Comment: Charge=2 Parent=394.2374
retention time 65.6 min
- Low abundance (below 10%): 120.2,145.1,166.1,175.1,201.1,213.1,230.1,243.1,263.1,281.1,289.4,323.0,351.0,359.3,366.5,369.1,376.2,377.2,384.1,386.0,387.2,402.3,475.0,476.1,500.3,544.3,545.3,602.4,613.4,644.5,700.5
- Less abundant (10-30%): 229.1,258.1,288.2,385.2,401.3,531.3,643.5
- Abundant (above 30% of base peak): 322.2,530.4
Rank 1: SGIELLR (99%)
Mods: none; Chemical formula: C34H62N10O11; Error: +0.4 ppm; Cleavages seen: 6 of 6; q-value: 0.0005; Protein: Acetylornithine deacetylase (HNR31_002249, A0A7V9Z7J8); Protein's organism: Thermaerobacillus caldiproteolyticus; Residues whose order the peaks leave open: none
Matched peaks: 175.1 (y_1); 288.2 (y_2); 401.3 (y_3); 530.4 (y_4); 643.5 (y_5); 322.2 (y_5^2); 700.5 (y_6); 145.1 (b_2); 258.1 (b_3); 387.2 (b_4); 500.3 (b_5); 613.4 (b_6); 369.1 (b_4-H2O); 359.3 (a_4); 385.2 (p-H2O^2); 402.3 (y_3 iso1); 531.3 (y_4 iso1); 644.5 (y_5 iso1)

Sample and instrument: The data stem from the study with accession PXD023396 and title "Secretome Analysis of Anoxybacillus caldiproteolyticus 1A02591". Species of origin: Thermaerobacillus caldiproteolyticus. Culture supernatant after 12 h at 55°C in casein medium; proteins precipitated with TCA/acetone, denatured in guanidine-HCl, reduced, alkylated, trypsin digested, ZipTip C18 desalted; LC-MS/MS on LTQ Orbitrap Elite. Sample details: strain: 1A02591; material: culture supernatant (secretome); medium: casein medium (0.3% casein, 0.2% yeast extract, artificial seawater, pH 7.5); time: 12 h growth at 55°C; extract: TCA/acetone precipitated proteins, trypsin digest; genome: JAEILW000000000. The sample was digested using trypsin. The instrument in this experiment was LTQ Orbitrap Elite; ions were fragmented by CID. Fragments were measured at unit resolution, so match them within 0.5 m/z.